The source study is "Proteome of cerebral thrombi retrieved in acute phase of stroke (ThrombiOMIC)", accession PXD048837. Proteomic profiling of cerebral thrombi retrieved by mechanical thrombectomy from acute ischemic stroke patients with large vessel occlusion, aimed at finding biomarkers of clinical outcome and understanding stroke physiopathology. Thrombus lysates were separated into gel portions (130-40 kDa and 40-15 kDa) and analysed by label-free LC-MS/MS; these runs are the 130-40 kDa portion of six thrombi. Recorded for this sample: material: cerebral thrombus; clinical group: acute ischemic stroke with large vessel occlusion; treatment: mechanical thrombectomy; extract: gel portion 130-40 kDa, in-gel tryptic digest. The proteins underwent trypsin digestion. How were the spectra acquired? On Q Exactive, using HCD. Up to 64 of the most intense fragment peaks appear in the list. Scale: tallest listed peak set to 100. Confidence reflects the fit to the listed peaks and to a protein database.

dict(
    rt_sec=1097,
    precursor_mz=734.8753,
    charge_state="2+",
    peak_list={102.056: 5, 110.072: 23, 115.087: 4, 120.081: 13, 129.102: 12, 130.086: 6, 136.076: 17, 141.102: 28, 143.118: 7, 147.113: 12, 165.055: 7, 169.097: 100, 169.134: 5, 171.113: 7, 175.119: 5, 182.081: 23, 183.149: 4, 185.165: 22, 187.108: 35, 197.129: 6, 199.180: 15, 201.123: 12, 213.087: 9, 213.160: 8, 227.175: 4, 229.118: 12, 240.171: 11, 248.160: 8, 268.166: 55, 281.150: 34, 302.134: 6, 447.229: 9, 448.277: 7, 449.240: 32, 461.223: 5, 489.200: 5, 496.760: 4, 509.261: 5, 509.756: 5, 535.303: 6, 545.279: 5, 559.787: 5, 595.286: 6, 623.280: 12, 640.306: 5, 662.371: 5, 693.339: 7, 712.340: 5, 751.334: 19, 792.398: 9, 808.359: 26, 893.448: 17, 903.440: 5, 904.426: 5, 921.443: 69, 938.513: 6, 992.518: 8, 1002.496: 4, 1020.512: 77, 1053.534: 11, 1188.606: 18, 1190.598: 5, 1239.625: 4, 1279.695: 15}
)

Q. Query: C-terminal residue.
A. Y = tyrosine.

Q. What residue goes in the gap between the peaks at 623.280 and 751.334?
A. Between the peaks lies a gap of 128.054, matching glutamine (Q), for which the residue mass is 128.059.

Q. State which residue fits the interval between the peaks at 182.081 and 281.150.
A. Gap of 99.069 observed, consistent with residue mass 99.068 for valine (V).

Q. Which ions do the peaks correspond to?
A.
- y1+ +Y, 182.081
- y2+ +V, 281.150
- y4+ +PA, 449.240
- b2+ +VE, 229.118
- b6+, 623.280
- b7+ +Q, 751.334
- b8+ +G, 808.359
- b9+ +I, 921.443
- b9++, 461.223
- b10+ +V, 1020.512
- b12+ +PA, 1188.606
- b9-H2O+, 903.440
- b10-H2O+, 1002.496
- a2+, 201.123
- a6+, 595.286
- a9+, 893.448
- a10+, 992.518
- int(PA-CO), 141.102
- int(GI-CO), 143.118
- int(PA), 169.097
- int(VP-CO), 169.134
- int(GI), 171.113
- int(IV-CO), 185.165
- int(VP), 197.129
- int(IV), 213.160
- int(VPA), 268.166
- imm(E), 102.056
- imm(H), 110.072
- imm(Y), 136.076

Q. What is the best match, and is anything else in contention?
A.
1. VEAADHQGIVPAVY 0.99